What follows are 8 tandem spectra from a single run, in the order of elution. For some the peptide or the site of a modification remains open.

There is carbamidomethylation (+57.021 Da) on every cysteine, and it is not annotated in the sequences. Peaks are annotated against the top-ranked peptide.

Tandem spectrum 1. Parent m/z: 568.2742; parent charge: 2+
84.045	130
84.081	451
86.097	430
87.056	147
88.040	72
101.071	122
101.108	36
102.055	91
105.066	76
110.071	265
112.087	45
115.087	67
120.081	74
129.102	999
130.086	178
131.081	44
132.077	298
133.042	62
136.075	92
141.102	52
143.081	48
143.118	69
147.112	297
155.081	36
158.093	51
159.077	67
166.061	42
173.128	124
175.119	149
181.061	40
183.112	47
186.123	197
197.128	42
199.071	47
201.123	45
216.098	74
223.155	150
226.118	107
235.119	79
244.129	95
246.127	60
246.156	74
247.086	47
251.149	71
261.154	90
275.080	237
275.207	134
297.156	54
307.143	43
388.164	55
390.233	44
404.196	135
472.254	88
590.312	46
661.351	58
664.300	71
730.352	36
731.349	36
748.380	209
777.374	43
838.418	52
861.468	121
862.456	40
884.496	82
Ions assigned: 84.045 [E-18 immonium]; 84.081 [K-17 immonium]; 86.097 [L/I immonium]; 87.056 [a1]; 88.040 [D immonium]; 101.108 [K immonium]; 102.055 [E immonium]; 129.102 [y1-18]; 130.086 [y1-17]; 133.042 [C(cam) immonium]; 147.112 [y1]; 247.086 [a2]; 275.080 [b2]; 275.207 [y2]; 388.164 [b3]; 390.233 [y3]; 590.312 [y5]; 661.351 [y6]; 731.349 [y7-17]; 748.380 [y7]; 861.468 [y8]
Putative peptide: NCLSAAEDKK
Certainty: very high
Modifications: only the fixed ones; Precursor mass error: -0.1 ppm

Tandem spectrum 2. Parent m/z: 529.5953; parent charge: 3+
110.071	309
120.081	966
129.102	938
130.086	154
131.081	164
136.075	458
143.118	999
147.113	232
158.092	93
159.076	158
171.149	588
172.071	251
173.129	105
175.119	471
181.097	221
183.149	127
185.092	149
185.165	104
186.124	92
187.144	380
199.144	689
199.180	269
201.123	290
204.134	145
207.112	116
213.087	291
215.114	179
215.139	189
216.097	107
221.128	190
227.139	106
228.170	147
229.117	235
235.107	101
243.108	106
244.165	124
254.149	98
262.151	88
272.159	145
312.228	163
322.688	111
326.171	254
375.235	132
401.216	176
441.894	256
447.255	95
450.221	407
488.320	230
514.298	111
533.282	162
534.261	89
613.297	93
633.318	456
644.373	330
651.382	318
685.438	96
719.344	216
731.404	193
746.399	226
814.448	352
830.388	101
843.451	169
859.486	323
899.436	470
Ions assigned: 120.081 [F immonium]; 129.102 [y1-18]; 130.086 [y1-17]; 136.075 [Y immonium]; 143.118 [a2]; 147.113 [y1]; 644.373 [b7]
Putative peptide: GLGFVLGAYECICK
Certainty: very low
Looks chimeric with: VVLIGESGVGK (2+), giving 199.144 [b2]; 204.134 [y2]; 312.228 [b3]; 447.255 [y5]; 633.318 [y7]; 746.399 [y8]; 859.486 [y9]

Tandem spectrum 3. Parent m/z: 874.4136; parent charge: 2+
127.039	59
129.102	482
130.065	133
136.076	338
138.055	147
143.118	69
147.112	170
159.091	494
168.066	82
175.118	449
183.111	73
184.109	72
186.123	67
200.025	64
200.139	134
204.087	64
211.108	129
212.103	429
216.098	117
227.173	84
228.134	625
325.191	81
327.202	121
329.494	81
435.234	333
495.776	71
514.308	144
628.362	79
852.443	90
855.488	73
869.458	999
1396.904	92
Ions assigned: -
Putative peptide: unidentified

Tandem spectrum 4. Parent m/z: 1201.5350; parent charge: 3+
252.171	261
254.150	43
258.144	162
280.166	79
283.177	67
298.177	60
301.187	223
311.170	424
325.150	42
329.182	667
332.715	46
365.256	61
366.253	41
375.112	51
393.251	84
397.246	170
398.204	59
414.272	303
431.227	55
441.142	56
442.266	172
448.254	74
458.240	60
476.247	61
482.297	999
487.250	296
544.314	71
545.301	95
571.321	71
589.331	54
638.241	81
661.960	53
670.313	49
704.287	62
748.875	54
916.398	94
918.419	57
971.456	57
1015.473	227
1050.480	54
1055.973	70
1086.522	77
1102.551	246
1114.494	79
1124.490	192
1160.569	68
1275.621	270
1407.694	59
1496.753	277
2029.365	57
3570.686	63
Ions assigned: -
Putative peptide: no reliable match

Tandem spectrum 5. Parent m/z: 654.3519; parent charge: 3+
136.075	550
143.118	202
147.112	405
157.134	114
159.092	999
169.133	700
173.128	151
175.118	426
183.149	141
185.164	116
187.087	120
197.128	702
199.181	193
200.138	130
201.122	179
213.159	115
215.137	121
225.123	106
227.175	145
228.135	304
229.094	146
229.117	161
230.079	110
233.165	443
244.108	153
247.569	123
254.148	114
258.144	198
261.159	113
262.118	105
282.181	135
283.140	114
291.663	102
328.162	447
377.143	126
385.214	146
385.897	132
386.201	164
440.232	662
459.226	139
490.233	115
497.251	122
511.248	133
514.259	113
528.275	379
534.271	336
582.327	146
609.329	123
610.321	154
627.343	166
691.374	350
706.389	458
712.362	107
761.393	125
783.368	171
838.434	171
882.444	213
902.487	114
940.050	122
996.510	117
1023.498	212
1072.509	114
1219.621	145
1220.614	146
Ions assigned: -
Putative peptide: no reliable match

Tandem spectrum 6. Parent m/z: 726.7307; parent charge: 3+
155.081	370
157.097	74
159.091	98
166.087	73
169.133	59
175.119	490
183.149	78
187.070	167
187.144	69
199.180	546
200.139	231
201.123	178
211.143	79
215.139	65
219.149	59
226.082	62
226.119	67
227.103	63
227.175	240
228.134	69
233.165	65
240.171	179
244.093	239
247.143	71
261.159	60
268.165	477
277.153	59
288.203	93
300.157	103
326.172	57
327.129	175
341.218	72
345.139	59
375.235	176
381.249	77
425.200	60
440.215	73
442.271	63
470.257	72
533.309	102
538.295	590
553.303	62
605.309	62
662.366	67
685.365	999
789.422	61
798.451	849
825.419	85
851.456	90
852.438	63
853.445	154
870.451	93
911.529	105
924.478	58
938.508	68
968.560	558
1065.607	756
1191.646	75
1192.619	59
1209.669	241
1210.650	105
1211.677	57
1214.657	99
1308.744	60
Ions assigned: 155.081 [int. PG]; 157.097 [int. VG]; 175.119 [y1]; 187.070 [int. GE]; 187.144 [int. TL-28]; 199.180 [a2]; 200.139 [int. LN-28]; 201.123 [int. SL]; 215.139 [int. TL]; 226.082 [int. NE-18]; 227.175 [b2]; 228.134 [int. LN]; 233.165 [int. LF-28]; 244.093 [int. NE]; 261.159 [int. LF]; 268.165 [int. PGL]; 288.203 [y2]; 300.157 [int. LGE]; 327.129 [int. NET-18]; 341.218 [b3]; 345.139 [int. NET]; 375.235 [y3]; 381.249 [int. PGLL]; 470.257 [b4]; 533.309 [y9^2+]; 538.295 [y4]; 553.303 [b5-18]; 685.365 [y5]; 798.451 [y6]; 852.438 [b8-18]; 853.445 [b8-17]; 870.451 [b8]; 911.529 [y7]; 968.560 [y8]; 1065.607 [y9]; 1191.646 [y11-18]; 1192.619 [b12-18]; 1209.669 [y11]; 1210.650 [b12]; 1308.744 [y12]
Putative peptide: LLNETLGEVGSPGLLFYSLR
Certainty: very high
Modifications: none; Precursor mass error: -1.4 ppm

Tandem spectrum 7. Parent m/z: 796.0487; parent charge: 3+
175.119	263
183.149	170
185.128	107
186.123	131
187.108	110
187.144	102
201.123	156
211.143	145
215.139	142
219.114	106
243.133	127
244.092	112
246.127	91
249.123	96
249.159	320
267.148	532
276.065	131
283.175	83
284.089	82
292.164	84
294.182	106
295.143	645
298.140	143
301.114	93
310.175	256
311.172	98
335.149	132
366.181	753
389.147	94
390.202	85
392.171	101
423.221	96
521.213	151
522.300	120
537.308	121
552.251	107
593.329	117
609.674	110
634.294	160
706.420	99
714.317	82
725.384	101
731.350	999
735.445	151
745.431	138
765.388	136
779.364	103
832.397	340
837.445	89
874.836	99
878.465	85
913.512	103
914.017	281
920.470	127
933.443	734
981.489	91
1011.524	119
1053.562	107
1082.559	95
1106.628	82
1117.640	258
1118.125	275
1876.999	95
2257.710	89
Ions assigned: 175.119 [y1]; 183.149 [int. PL-28]; 187.144 [int. LT-28]; 211.143 [int. PL]; 215.139 [int. LT]; 219.114 [int. FA]; 243.133 [int. LE]; 244.092 [int. QD]; 267.148 [a2]; 295.143 [b2]; 301.114 [int. GQD]; 366.181 [b3]; 392.171 [y3]; 521.213 [y4]; 634.294 [y5]; 714.317 [y6-17]; 731.350 [y6]; 832.397 [y7]; 933.443 [y8]
Putative peptide: FFAFWGQDINNLTTPLECGR
Certainty: high
Modifications: only the fixed ones; Precursor mass error: +1.3 ppm

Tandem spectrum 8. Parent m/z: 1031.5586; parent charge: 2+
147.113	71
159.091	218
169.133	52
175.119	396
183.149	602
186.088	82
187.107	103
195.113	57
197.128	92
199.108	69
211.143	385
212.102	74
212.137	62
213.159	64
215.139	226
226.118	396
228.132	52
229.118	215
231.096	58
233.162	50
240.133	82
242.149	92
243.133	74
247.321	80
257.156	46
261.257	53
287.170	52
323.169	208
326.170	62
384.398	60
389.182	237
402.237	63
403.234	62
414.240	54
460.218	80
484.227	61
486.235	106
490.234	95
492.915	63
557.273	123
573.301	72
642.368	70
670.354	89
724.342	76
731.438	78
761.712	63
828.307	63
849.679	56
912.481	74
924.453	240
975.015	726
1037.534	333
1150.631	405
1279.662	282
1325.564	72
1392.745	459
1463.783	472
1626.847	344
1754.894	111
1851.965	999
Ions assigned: 159.091 [W immonium]; 175.119 [y1]; 183.149 [a2]; 195.113 [int. PP]; 197.128 [int. LT-18]; 211.143 [b2]; 215.139 [int. LT]; 226.118 [int. PQ]; 243.133 [int. LE]; 323.169 [int. PPQ]; 389.182 [int. PQY]; 460.218 [int. PQYA]; 486.235 [int. PPQY]; 490.234 [y3]; 557.273 [int. PPQYA]; 573.301 [int. PQYAL]; 670.354 [b6]; 724.342 [y5]; 912.481 [b8]; 924.453 [y7]; 975.015 [y16^2+]; 1037.534 [y8]; 1150.631 [y9]; 1279.662 [y10]; 1392.745 [y11]; 1463.783 [y12]; 1626.847 [y13]; 1754.894 [y14]; 1851.965 [y15]
Putative peptide: LPPQYALELLTVYAWER
Certainty: very high
Modifications: none; Precursor mass error: +4.4 ppm

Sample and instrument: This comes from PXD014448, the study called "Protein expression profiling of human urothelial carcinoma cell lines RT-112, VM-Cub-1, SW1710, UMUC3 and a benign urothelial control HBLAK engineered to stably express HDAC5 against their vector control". The sample material stems from Homo sapiens. The study examines how stable lentiviral overexpression of HDAC5 changes the proteome of four urothelial carcinoma cell lines (RT112, VM-Cub-1, SW1710, UM-UC-3), each compared with its vector-only control. A benign immortalized urothelial cell line (HBLAK) with vector only was included as a non-cancerous reference. Sample details: strain: RT-112; material: cultured cells; genotype: HDAC5 overexpression (lentiviral); health: urothelial carcinoma; medium: DMEM GlutaMAX with 10% fetal calf serum. The digesting enzyme was trypsin. The instrument in this experiment was Q Exactive; ions were fragmented by HCD.